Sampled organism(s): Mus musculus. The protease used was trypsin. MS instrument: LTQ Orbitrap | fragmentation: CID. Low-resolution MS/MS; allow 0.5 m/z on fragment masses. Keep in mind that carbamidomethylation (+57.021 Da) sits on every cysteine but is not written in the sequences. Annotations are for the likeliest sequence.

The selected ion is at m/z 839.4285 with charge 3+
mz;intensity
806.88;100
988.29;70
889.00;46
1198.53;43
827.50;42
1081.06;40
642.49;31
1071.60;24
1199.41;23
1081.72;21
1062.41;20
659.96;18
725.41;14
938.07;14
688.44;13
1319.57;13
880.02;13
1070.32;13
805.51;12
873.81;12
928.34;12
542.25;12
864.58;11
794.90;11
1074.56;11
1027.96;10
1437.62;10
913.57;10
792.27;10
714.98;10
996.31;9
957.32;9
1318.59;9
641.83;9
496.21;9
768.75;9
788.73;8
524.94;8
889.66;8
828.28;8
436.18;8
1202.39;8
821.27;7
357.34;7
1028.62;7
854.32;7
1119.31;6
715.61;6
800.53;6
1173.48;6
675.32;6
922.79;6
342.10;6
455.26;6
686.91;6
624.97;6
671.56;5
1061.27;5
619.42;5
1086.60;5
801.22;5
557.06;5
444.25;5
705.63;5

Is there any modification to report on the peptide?
Yes, it is modified: cyclisation to pyroglutamate on the N-terminus and phosphorylation on T16.

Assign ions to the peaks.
{"357.34": "y3 +PLK", "444.25": "y4 +S", "642.49": "y6 +PT", "1318.59": "y12", "659.96": "y12²⁺", "922.79": "y16²⁺", "768.75": "y20³⁺", "342.10": "b3 +[Gln->pyro-Glu]-QTE", "455.26": "b4 +L", "957.32": "b8", "1070.32": "b9 +I", "1198.53": "b10 +Q", "1437.62": "b13 +PAA", "938.07": "b16²⁺ +QKT[Phospho]", "725.41": "y7-H3PO4", "1062.41": "y9-NH3", "913.57": "y16-H2O²⁺", "792.27": "b7-H2O", "889.00": "b16-H3PO4²⁺", "988.29": "b18-H3PO4²⁺", "1027.96": "b18-H2O²⁺", "1071.60": "b19-H2O²⁺", "806.88": "precursor-H3PO4³⁺", "1199.41": "b10 iso1"}

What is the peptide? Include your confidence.
[Gln->pyro-Glu]-QTELFAHFIQPAAQKT[Phospho]PTSPLK (confidence 90%)

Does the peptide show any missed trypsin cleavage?
1 skipped, after K15.

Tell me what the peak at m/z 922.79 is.
m/z: 922.79 | Ion: y16²⁺ | Description: the last 16 residues (HFIQPAAQKTPTSPLK), charge 2+